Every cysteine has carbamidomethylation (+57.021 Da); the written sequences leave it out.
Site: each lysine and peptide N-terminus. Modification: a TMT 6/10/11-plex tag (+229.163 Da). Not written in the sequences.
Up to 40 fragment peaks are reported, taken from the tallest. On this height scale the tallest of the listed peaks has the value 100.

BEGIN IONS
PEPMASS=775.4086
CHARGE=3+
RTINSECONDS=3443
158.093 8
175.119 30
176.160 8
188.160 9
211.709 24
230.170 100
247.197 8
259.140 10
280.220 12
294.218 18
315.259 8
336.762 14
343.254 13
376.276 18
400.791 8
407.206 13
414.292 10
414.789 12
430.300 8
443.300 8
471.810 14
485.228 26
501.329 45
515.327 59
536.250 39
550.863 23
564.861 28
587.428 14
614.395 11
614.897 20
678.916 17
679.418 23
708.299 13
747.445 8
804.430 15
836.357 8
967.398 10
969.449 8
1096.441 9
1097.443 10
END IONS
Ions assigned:
175.119 y1
407.206 y3
536.250 y4
708.299 y6
836.357 y7
967.398 y8
1096.441 y9
587.428 b1
294.218 b1++
414.789 b3++
443.300 b4++
471.810 b5++
515.327 b6++
564.861 b7++
614.395 b8++
678.916 b9++
158.093 y1-NH3
259.140 y2-NH3
230.170 intact tag
614.897 b8++ M+1
679.418 b9++ M+1
1097.443 y9 M+1
Best hit: KIQGGSVVEMQGDEMTR at M+1 - 90%
Mods: only the fixed ones
Molecular formula: C91[13C]8H169N25[15N]2O32S2
Theoretical neutral mass: 2322.2077 Da
Matched intensity: 64%
Protein match: Isocitrate dehydrogenase [NADP] cytoplasmic (Idh1, O88844)
Measured neutral mass: 2323.204 Da (M+1 peak)

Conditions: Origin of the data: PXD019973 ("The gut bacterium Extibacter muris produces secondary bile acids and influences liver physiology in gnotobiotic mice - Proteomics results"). Sample source (organism): Mus musculus. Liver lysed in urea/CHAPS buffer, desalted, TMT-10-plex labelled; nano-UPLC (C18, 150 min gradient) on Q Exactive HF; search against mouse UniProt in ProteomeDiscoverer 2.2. Sample details: material: liver. Proteolysis: trypsin. The instrument was Q Exactive HF.